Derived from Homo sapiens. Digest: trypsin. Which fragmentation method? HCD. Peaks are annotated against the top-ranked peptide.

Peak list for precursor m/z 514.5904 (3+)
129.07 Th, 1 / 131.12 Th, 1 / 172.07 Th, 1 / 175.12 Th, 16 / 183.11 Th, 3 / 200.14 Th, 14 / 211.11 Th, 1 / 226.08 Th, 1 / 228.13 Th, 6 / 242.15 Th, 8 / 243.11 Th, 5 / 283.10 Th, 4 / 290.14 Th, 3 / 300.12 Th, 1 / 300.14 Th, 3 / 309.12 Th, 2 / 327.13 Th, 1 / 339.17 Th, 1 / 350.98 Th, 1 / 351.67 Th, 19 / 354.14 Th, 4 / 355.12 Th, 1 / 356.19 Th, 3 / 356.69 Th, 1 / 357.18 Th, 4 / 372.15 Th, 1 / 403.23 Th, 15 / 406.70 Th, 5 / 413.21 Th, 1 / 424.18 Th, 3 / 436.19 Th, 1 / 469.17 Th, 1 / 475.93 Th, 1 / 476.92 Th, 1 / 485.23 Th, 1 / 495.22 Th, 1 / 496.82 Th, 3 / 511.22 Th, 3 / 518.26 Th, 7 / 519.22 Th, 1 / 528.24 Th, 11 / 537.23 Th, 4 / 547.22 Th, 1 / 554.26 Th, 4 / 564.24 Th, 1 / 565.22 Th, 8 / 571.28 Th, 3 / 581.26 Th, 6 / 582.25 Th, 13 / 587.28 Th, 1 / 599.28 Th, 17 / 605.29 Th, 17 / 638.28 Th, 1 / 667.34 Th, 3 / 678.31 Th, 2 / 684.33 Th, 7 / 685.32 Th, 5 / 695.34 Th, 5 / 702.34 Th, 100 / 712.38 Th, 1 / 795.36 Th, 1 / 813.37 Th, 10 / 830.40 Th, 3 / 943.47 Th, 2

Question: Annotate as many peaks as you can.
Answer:
- 175.12: y_1 +R
- 290.14: y_2 +D
- 403.23: y_3 +L
- 518.26: y_4 +D
- 605.29: y_5 +S
- 702.34: y_6 +P
- 351.67: y_6++
- 830.40: y_7 +Q
- 943.47: y_8 +L
- 228.13: b_2 +NL
- 357.18: b_3 +E
- 528.24: b_5 +NG
- 599.28: b_6 +A
- 587.28: y_5-H2O
- 684.33: y_6-H2O
- 813.37: y_7-NH3
- 406.70: y_7-H2O++
- 211.11: b_2-NH3
- 339.17: b_3-H2O
- 511.22: b_5-NH3
- 581.26: b_6-H2O
- 582.25: b_6-NH3
- 695.34: b_7-NH3
- 200.14: a_2
- 571.28: a_6
- 129.07: internal GA
- 172.07: internal NG
- 242.15: internal LQ
- 243.11: internal NGA
- 356.19: internal NGAL
- 372.15: internal ENGA

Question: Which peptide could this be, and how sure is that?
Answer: NLENGALQPSDLDR (confidence 0.99)

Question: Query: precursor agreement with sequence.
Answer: The calculated value is m/z 514.5900, and the resulting error is +0.8 ppm.